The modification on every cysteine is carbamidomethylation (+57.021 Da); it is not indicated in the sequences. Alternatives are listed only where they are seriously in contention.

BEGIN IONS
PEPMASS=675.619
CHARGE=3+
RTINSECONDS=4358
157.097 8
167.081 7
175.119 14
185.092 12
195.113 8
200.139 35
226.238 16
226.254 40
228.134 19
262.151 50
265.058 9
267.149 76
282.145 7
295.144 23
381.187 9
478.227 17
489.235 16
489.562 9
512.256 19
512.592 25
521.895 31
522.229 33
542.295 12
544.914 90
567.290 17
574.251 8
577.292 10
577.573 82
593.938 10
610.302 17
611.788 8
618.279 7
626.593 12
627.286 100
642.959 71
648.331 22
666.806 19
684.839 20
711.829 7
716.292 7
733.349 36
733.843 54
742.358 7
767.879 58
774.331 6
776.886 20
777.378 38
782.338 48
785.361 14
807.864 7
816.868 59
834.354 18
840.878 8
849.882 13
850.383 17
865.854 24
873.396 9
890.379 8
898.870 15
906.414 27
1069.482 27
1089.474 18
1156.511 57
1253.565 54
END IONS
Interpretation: FFPS(+79.97)PGRS(+79.97)VEGHSFTGR, 0.90
Theoretical neutral mass: 2023.8343 Da
Bond coverage: 5 of 16
Observed mass: 2023.835 Da
Order not shown by the fragments: P3-E10, G11-H12, S13-G16
Explained peaks: 577.573 (y15(3+)), 267.149 (a2), 642.959 (prec-H3PO4(3+)), 816.868 (y15-H3PO4(2+)), 865.854 (y15(2+)), 295.144 (b2), 684.839 (y13-H3PO4(2+)), 567.290 (y5), 175.119 (y1), 626.593 (y16(3+)), 873.396 (y8-NH3), 381.187 (y7(2+))

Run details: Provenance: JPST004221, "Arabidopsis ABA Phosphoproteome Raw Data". Organism of origin: Arabidopsis thaliana. The sample: strain: Col-0; genotype: wild type; material: root; treatment: abscisic acid (ABA); dose: 50 µM; time: 0 min; extract: phosphopeptide enrichment (HAMMOC). Proteolytic enzyme: trypsin. Run on Q Exactive, fragmented with HCD.